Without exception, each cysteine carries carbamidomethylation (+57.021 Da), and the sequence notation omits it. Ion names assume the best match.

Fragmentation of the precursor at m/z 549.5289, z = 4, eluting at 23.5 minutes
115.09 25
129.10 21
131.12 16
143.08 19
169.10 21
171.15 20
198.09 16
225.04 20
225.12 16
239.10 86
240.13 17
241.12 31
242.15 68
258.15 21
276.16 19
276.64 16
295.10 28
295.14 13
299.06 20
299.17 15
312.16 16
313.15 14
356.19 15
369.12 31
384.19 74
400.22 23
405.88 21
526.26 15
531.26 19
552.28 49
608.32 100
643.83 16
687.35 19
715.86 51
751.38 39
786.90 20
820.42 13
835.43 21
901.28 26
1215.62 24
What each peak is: 276.16 -> y_2 +EK | 1215.62 -> y_11 | 608.32 -> y_11++ | 405.88 -> y_11+++ | 643.83 -> y_12++ +A | 687.35 -> y_13++ +S | 715.86 -> y_14++ +G | 751.38 -> y_15++ +A | 786.90 -> y_16++ +A | 835.43 -> y_17++ +P | 143.08 -> b_2 +AA | 240.13 -> b_3 +P | 384.19 -> b_5 +GS | 526.26 -> b_7 +AA | 129.10 -> y_1-H2O | 258.15 -> y_2-H2O | 115.09 -> a_2 | 356.19 -> a_5 | 169.10 -> int. AP | 313.15 -> int. APGS
Likeliest peptide: AAPGSAAPAAGSAPAAAEEKKDEK
Certainty: good
Mods: none
Molecular formula: C92H151N27O35
Calculated mass: 2194.0866 Da
Precursor error: -0.0 ppm
Bond coverage: 11 of 23
Protein match: Large ribosomal subunit protein P2 (RPLP2, P05387)
Position in protein: 75-98
Species: Homo sapiens
Residues the ladder does not order: G4-S5, P14-D22, E23-K24

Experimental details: Material from Homo sapiens was analysed. Recorded for this sample: material: bladder tissue; method: LC-MS/MS, Q Exactive HF. The spectra were recorded with HCD fragmentation.